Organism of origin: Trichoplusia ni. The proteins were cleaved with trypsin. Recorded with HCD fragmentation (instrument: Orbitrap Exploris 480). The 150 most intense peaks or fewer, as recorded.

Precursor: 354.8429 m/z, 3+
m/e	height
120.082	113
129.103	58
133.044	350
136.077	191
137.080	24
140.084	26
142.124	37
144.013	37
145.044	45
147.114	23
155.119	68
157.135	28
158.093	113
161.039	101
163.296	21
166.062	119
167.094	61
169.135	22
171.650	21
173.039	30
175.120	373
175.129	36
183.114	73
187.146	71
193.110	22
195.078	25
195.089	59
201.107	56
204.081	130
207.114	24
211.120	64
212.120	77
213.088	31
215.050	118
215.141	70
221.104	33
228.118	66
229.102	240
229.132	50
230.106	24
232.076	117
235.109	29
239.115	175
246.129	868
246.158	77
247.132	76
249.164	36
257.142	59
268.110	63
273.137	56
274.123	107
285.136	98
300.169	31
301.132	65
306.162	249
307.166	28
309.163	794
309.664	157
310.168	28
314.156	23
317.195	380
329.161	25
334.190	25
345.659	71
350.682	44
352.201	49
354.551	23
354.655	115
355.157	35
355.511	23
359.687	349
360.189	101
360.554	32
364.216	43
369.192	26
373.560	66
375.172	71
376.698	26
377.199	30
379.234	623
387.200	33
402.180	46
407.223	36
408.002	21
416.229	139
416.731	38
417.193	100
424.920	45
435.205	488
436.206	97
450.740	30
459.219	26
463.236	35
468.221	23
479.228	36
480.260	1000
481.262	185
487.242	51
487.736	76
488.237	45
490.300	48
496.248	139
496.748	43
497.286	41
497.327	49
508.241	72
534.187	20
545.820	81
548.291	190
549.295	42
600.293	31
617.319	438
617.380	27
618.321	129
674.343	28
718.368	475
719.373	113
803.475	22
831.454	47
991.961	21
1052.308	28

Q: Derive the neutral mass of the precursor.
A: The m/z less the proton mass (1.00728), all multiplied by 3, is 1061.507 Da.

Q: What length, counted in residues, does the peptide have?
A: Residues: 9.

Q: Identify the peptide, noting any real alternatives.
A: AC[Carbamidomethyl]LTHYAAR
Match probability: 0.99
Competing matches: none found

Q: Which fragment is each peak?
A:
480.26 y4
246.13 internal-C[Carbamidomethyl]L-CO
309.16 y5++
718.37 y6
617.32 y5
317.20 y3
175.12 y1
133.04 imm(C(cam))
359.69 y6++
136.08 imm(Y)
481.26 y4 M+1
239.12 internal-TH
309.66 y5++ M+1
496.25 y8++
416.23 y7++
204.08 a2
618.32 y5 M+1
232.08 b2
158.09 y1-NH3
719.37 y6 M+1
274.12 internal-C[Carbamidomethyl]L
360.19 y6++ M+1
246.16 y2
247.13 internal-C[Carbamidomethyl]L-CO M+1
487.74 y8-NH3++
187.15 internal-LT-CO
375.17 internal-C[Carbamidomethyl]LT
215.14 internal-LT
301.13 internal-HY
211.12 internal-TH-CO
273.14 internal-HY-CO
487.24 y8-H2O++
229.13 y2-NH3
352.20 internal-LTH
831.45 y7
402.18 internal-THY
488.24 y8-NH3++ M+1
350.68 y6-H2O++
496.75 y8++ M+1
416.73 y7++ M+1
407.22 y7-H2O++
463.24 y4-NH3
221.10 internal-TH-H2O
300.17 y3-NH3
600.29 y5-NH3
235.11 internal-YA
310.17 y5++ M+2
334.19 internal-LTH-H2O
207.11 internal-YA-CO
137.08 imm(Y) M+1